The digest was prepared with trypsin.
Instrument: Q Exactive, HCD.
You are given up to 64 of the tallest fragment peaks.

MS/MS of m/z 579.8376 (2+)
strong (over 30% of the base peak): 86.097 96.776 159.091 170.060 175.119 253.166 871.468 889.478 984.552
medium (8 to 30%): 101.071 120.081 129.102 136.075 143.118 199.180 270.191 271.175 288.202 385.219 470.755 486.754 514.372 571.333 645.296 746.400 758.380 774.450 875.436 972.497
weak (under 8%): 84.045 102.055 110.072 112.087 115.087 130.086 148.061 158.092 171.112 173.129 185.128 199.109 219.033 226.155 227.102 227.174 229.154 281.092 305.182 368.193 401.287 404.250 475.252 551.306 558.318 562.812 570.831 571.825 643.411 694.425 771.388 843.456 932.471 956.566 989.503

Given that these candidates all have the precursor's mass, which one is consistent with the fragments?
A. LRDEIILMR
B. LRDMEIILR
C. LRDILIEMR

Select B (LRDMEIILR). Matched b and y ions per candidate: 6 for A, 13 for B and 6 for C.

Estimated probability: 99%
Fragment assignments: 84.045 -> immonium E-H2O, 86.097 -> immonium L/I, 102.055 -> immonium E, 112.087 -> immonium R-NH3, 158.092 -> y1-NH3, 175.119 -> y1, 199.180 -> internal II-CO, 227.174 -> internal II, 253.166 -> b2-NH3, 270.191 -> b2, 271.175 -> y2-NH3, 288.202 -> y2, 368.193 -> b3-NH3, 385.219 -> b3, 401.287 -> y3, 514.372 -> y4, 570.831 -> prec-H2O++, 643.411 -> y5, 645.296 -> b5, 758.380 -> b6, 774.450 -> y6, 871.468 -> b7, 889.478 -> y7, 984.552 -> b8